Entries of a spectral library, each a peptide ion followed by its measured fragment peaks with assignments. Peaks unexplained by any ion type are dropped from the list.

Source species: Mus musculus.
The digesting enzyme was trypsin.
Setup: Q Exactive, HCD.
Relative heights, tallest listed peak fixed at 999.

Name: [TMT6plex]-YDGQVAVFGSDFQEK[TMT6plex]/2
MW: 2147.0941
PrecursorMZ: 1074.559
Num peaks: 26
120.081 27 F immonium
136.076 28 Y immonium
230.170 999 cleaved tag
365.238 53 a1
376.276 356 y1
393.234 60 b1
487.308 33 y2-H2O
505.319 208 y2
508.261 281 b2
565.282 45 b3
633.376 46 y3
665.347 80 a4
693.341 174 b4
764.415 45 a5
780.445 97 y4
792.410 112 b5
863.446 158 b6
895.475 15 y5
962.513 66 b7
982.500 15 y6
1039.516 33 y7
1186.599 41 y8
1187.597 50 y8 13C
1285.659 18 y9
1286.666 19 y9 13C
1356.697 28 y10
ID confidence: 0.99